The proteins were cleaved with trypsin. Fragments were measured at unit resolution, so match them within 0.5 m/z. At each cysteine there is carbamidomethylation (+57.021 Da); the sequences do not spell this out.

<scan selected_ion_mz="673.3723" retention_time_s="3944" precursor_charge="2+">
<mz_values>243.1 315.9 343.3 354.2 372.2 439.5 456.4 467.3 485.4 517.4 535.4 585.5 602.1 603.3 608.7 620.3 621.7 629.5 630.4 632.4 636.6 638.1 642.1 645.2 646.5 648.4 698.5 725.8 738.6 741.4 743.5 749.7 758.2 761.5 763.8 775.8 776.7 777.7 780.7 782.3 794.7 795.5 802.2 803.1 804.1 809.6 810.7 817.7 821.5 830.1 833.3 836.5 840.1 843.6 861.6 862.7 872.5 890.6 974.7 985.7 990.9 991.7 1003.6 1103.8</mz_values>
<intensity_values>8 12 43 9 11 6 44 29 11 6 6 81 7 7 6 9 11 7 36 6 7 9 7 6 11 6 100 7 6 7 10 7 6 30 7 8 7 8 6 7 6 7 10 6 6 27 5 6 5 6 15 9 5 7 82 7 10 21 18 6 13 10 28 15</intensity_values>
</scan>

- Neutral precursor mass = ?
  1344.730 Da. Working: subtract the proton mass 1.00728 from the m/z, then multiply by 2.

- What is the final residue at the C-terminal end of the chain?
  It is arginine (R).

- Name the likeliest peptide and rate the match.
  1. EIELYIELPAR, probability 99%

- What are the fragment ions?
  243.1	b2
343.3	y3
354.2	b3-H2O
372.2	b3
456.4	y4
467.3	b4-H2O
485.4	b4
585.5	y5
630.4	b5-H2O
648.4	b5
698.5	y6
743.5	b6-H2O
761.5	b6
843.6	y7-H2O
861.6	y7
862.7	y7 M+1
872.5	b7-H2O
890.6	b7
974.7	y8
985.7	b8-H2O
1003.6	b8
1103.8	y9